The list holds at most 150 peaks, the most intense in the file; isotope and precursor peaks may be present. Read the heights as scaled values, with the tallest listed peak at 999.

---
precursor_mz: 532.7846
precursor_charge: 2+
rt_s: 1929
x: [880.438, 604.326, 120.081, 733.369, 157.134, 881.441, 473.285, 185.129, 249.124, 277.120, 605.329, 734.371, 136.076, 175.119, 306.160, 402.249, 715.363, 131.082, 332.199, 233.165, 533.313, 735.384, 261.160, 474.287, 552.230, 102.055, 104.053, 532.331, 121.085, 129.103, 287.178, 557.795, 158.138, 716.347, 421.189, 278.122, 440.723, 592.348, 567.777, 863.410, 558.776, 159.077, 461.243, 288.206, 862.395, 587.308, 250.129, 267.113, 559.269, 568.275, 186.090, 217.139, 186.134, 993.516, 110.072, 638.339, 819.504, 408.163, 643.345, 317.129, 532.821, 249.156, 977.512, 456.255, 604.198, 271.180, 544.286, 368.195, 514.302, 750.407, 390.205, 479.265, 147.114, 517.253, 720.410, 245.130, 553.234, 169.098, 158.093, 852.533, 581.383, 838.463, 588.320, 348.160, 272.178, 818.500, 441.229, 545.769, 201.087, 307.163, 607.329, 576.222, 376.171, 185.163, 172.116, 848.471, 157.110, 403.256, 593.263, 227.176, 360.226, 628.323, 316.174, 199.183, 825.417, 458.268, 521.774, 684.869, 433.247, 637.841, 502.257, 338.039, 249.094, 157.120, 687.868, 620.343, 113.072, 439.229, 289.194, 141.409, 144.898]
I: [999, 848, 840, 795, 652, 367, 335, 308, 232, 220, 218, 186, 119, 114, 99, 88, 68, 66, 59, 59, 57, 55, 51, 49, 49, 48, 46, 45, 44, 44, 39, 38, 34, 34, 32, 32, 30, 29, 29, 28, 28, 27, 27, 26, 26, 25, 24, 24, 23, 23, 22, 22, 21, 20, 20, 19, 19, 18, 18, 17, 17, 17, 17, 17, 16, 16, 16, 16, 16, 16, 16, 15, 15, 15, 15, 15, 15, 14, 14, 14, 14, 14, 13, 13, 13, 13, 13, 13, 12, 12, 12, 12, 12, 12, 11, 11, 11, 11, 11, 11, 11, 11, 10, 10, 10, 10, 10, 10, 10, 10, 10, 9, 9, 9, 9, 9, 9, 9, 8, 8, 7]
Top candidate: ALFEMANIR
Estimated confidence: 99%
Modifications: none | Monoisotopic mass: 1063.5485 Da | Share of listed intensity explained: 81% | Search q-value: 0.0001 | Precursor neutral mass: 1063.555 Da | Residues the ladder does not order: none
Peak identities:
175.119	y1
288.206	y2
402.249	y3
473.285	y4
604.326	y5
733.369	y6
880.438	y7
440.723	y7²⁺
993.516	y8
185.129	b2
332.199	b3
461.243	b4
157.110	y1-H2O
158.093	y1-NH3
271.180	y2-NH3
456.255	y4-NH3
715.363	y6-H2O
716.347	y6-NH3
863.410	y7-NH3
157.134	a2
433.247	a4
186.090	internal AN
233.165	internal LF-CO
249.124	internal FE-CO
261.160	internal LF
277.120	internal FE
317.129	internal MAN
390.205	internal LFE
408.163	internal FEM
102.055	imm E
104.053	imm M
120.081	imm F
121.085	imm F iso1
158.138	a2 iso1
186.134	b2 iso1
250.129	internal FE-CO iso1
278.122	internal FE iso1
403.256	y3 iso1
441.229	y7²⁺ iso1
474.287	y4 iso1
605.329	y5 iso1
734.371	y6 iso1
881.441	y7 iso1

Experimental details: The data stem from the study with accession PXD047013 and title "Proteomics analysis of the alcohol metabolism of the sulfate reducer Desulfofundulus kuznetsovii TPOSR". Species of origin: Desulfofundulus sp. TPOSR. Cleaved with trypsin. The measurements used Orbitrap Exploris 480 as the mass spectrometer and HCD for fragmentation.